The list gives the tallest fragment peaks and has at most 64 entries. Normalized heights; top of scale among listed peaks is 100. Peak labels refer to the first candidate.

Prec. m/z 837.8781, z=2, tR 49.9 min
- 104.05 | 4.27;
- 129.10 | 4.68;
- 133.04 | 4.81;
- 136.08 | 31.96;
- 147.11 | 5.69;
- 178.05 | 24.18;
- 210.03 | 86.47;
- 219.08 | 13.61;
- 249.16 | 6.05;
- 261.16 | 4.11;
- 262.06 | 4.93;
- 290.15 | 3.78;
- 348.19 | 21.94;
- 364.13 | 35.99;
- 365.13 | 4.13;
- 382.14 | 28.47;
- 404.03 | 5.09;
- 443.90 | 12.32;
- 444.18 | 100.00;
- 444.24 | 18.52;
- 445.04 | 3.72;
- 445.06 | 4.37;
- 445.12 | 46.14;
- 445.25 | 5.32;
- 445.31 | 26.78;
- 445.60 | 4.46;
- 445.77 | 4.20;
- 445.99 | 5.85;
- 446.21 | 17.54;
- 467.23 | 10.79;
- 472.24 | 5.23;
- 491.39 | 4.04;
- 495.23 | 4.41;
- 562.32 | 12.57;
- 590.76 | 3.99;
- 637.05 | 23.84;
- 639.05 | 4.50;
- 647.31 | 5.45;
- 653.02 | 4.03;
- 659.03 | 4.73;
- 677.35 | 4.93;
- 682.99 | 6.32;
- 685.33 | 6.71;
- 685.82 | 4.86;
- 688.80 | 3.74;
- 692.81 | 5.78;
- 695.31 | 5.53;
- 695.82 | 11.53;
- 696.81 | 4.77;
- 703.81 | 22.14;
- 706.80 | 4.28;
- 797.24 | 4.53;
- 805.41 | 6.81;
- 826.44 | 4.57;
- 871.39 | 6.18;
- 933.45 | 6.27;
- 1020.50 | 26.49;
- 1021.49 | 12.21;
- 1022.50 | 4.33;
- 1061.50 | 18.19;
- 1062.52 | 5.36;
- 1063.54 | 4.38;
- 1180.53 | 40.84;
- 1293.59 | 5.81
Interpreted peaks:
| m/z | ion |
|---|---|
| 1180.53 | y10 |
| 364.13 | b3-H2O |
| 136.08 | immonium Y |
| 382.14 | b3 |
| 1020.50 | y9 |
| 348.19 | y3 |
| 444.24 | y4-NH3 |
| 219.08 | b2 |
| 562.32 | y5 |
| 467.23 | y8^2 |
| 805.41 | y7 |
| 933.45 | y8 |
| 1293.59 | y11 |
| 147.11 | y1 |
| 647.31 | y11^2 |
| 677.35 | y6 |
| 133.04 | immonium C(cam) |
| 129.10 | y1-H2O |
| 495.23 | b4 |
| 104.05 | immonium M |
| 261.16 | y2 |
| 590.76 | y10^2 |
Top hit: MSYIC[+57.0215]SQQDTLSNK (confidence 99%)
Elemental formula: C68H111N19O26S2; Monoisotopic mass: 1673.7389 Da; Precursor error: +1.6 ppm; Matched intensity: 36%; Bond coverage: 11 of 13; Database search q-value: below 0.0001; Protein: Alpha-fetoprotein (AFP, P02771); Residues: 285-298; Species: Homo sapiens; Observed mass: 1673.742 Da; Peptide ends: one end was not made by the enzyme

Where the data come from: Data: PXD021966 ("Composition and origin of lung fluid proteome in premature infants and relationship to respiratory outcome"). The sample was obtained from Homo sapiens. The sample: material: tracheal aspirate; clinical group: intubated premature infant with lung injury. The proteins were cleaved with trypsin. Instrument and fragmentation method: Q Exactive, HCD.